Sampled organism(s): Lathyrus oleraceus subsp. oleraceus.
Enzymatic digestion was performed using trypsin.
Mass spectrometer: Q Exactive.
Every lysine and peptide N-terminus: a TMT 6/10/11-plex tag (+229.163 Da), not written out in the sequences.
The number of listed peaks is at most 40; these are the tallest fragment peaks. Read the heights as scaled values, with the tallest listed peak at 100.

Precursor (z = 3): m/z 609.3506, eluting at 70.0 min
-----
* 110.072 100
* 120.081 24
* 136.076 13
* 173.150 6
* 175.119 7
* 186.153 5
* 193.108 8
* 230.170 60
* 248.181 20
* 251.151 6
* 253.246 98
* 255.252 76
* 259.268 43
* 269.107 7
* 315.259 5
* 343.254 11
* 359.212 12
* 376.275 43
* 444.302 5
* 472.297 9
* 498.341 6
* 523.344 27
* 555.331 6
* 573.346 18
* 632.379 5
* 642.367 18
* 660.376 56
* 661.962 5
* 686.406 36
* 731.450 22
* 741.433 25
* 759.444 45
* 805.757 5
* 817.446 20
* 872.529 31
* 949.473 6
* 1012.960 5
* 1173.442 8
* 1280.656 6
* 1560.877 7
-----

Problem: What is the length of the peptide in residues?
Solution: The peptide is 11 residues long.

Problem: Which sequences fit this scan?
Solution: ELTSVLHMYFK - 0.99

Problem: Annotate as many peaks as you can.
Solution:
imm. H 110.07
intact tag 230.17
b4+ 660.38
b5+ 759.44
y1+ 376.28
y3+ 686.41
b6+ 872.53
y2+ 523.34
b5-H2O+ 741.43
imm. F 120.08
a5+ 731.45
y4+ 817.45
b3+ 573.35
b4-H2O+ 642.37
imm. Y 136.08
b1+ 359.21
b2+ 472.30
int(HM) 269.11
int(LH) 251.15
b3-H2O+ 555.33
a4+ 632.38
a2+ 444.30

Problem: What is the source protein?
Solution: TBCC domain-containing protein 1 (KIW84_062712, A0A9D4W5S3, Pisum sativum), residues 605 to 615.

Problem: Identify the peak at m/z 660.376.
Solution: The identity of the m/z 660.376 peak is b4+: the first 4 residues (ELTS), charge 1+.